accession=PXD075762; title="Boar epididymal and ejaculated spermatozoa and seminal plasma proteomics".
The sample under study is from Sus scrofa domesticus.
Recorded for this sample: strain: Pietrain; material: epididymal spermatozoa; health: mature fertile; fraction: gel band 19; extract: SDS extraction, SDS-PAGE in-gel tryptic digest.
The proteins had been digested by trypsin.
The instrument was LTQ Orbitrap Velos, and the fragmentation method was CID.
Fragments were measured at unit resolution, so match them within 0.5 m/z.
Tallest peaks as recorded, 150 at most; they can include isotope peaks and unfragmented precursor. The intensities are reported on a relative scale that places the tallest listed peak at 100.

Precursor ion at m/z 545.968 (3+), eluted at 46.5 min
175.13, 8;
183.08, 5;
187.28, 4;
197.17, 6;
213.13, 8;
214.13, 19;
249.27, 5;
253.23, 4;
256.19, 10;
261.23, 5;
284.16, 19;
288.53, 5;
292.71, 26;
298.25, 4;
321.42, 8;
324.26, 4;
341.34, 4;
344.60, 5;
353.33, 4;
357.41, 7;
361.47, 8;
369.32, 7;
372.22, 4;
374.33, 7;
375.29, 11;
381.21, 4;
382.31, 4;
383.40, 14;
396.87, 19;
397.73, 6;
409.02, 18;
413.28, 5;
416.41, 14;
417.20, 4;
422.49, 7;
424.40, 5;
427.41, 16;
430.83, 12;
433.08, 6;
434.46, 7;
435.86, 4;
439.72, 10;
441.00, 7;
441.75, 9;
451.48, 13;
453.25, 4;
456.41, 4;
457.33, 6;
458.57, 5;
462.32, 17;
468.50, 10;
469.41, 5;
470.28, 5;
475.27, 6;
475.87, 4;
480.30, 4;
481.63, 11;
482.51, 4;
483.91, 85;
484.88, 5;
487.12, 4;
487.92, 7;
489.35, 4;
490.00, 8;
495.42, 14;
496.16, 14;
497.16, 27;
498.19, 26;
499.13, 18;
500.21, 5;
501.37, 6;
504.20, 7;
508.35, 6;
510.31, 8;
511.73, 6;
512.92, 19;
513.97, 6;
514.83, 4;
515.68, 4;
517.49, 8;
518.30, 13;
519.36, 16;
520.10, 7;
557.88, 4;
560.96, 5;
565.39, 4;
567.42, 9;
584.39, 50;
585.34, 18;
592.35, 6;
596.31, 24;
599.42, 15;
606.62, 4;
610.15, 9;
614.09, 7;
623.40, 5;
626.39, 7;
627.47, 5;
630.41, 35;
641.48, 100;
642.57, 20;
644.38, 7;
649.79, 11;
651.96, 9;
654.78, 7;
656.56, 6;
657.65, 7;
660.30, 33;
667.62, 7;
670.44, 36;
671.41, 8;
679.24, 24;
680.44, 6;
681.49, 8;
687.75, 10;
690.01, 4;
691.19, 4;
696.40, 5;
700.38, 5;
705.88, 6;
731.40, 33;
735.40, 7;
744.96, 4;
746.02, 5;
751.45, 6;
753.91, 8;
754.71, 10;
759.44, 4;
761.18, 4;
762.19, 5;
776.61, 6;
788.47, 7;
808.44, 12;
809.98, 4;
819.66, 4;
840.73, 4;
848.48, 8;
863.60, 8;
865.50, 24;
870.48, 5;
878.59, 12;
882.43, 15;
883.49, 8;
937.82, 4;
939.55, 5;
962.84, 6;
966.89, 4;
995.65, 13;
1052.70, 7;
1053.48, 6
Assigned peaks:
ion	m/z
y6	641.48
y9++	483.91
y5	584.39
b7	670.44
y15+++	497.16
y5++	292.71
y6 isotope	642.57
y5 isotope	585.34
y10++	519.36
b9	882.43
b6	599.42
b10	995.65
b8-H2O++	375.29
y7	754.71
b9++	441.75
y5-NH3	567.42
b9 isotope	883.49
y6++	321.42
b7 isotope	671.41
y3	374.33
y2	261.23
Potential peptides:
* FTGHGVAPDIGPIINK	80%